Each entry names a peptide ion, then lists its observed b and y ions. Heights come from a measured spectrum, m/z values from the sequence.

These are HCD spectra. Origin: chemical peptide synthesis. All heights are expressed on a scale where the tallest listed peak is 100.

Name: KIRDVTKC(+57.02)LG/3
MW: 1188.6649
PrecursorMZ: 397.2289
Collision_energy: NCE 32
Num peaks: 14
189.123 31 y(2)+
257.161 11 b(4)++
306.695 2 b(5)++
349.154 22 y(3)+
421.266 28 b(7)++
474.750 15 y(8)++
477.249 16 y(4)+
501.282 21 b(8)++
513.314 14 b(4)+
531.292 63 y(9)++
578.297 11 y(5)+
612.383 6 b(5)+
713.430 100 b(6)+
841.525 12 b(7)+

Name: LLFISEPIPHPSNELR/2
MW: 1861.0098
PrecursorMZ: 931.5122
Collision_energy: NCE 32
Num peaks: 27
175.119 7 y(1)+
227.175 60 b(2)+
288.203 10 y(2)+
374.244 48 b(3)+
475.246 17 y(8)++
487.328 6 b(4)+
531.289 2 y(4)+
574.360 2 b(5)+
580.315 10 y(10)++
618.321 3 y(5)+
688.352 5 y(12)++
703.403 4 b(6)+
715.373 54 y(6)+
744.894 7 y(13)++
800.455 3 b(7)+
818.428 7 y(14)++
852.432 5 y(7)+
874.970 1 y(15)++
949.485 95 y(8)+
1062.569 7 y(9)+
1147.651 5 b(10)+
1159.622 100 y(10)+
1288.664 12 y(11)+
1375.696 40 y(12)+
1488.781 8 y(13)+
1574.821 2 b(14)+
1635.849 5 y(14)+

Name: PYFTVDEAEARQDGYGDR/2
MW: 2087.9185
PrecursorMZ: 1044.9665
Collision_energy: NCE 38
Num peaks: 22
175.119 59 y(1)+
261.123 60 b(2)+
290.146 1 y(2)+
347.167 6 y(3)+
408.192 18 b(3)+
509.239 11 b(4)+
510.231 7 y(4)+
519.242 13 y(9)++
567.252 100 y(5)+
619.281 11 y(11)++
682.279 7 y(6)+
683.803 51 y(12)++
723.335 5 b(6)+
741.316 5 y(13)++
790.850 2 y(14)++
810.338 9 y(7)+
841.374 4 y(15)++
914.908 5 y(16)++
996.440 6 y(17)++
1037.476 2 y(9)+
1279.595 2 b(11)+
1522.681 19 b(13)+

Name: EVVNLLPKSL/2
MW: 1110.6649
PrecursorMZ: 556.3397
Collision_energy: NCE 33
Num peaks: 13
132.102 3 y(1)+
219.134 5 y(2)+
229.118 28 b(2)+
328.187 4 b(3)+
347.229 12 y(3)+
442.230 4 b(4)+
444.282 100 y(4)+
555.314 7 b(5)+
557.366 29 y(5)+
668.398 1 b(6)+
670.450 9 y(6)+
784.493 17 y(7)+
883.561 13 y(8)+

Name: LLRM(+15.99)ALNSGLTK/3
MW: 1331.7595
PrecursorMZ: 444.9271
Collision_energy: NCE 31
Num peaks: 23
147.113 29 y(1)+
192.142 2 b(3)++
227.175 10 b(2)+
248.160 49 y(2)+
265.660 8 b(4)++
301.178 21 b(5)++
357.720 3 b(6)++
361.245 9 y(3)+
383.277 7 b(3)+
414.742 3 b(7)++
418.266 29 y(4)+
505.298 51 y(5)+
530.312 16 b(4)+
553.803 27 y(10)++
593.834 1 b(11)++
601.349 98 b(5)+
610.345 39 y(11)++
619.341 100 y(6)+
714.433 17 b(6)+
732.425 11 y(7)+
803.462 2 y(8)+
828.476 3 b(7)+
972.530 5 b(9)+

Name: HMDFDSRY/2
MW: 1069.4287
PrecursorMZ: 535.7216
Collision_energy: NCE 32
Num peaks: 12
182.081 24 y(1)+
269.107 51 b(2)+
338.182 2 y(2)+
384.134 10 b(3)+
425.214 100 y(3)+
445.185 5 b(7)++
531.202 3 b(4)+
540.241 7 y(4)+
646.229 24 b(5)+
687.310 36 y(5)+
802.337 80 y(6)+
933.377 84 y(7)+

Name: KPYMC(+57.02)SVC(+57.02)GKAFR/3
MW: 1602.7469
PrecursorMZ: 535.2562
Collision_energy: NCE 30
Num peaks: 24
175.119 16 y(1)+
226.155 11 b(2)+
289.674 3 y(5)++
322.187 3 y(2)+
369.689 9 y(6)++
389.218 3 b(3)+
393.224 14 y(3)+
419.224 4 y(7)++
462.740 4 y(8)++
520.259 6 b(4)+
521.319 3 y(4)+
542.755 15 y(9)++
578.341 23 y(5)+
608.275 24 y(10)++
680.289 3 b(5)+
689.807 26 y(11)++
738.333 100 y(12)++
767.321 9 b(6)+
837.440 7 y(7)+
866.390 9 b(7)+
924.472 12 y(8)+
1083.442 3 b(9)+
1084.503 13 y(9)+
1215.543 7 y(10)+

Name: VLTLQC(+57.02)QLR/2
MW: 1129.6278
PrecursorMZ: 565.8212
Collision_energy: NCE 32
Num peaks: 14
175.119 11 y(1)+
213.160 29 b(2)+
288.203 5 y(2)+
314.207 15 b(3)+
352.679 6 y(5)++
409.221 4 y(6)++
416.262 8 y(3)+
459.745 3 y(7)++
516.287 3 y(8)++
576.292 35 y(4)+
704.351 54 y(5)+
817.435 38 y(6)+
918.483 100 y(7)+
1031.567 7 y(8)+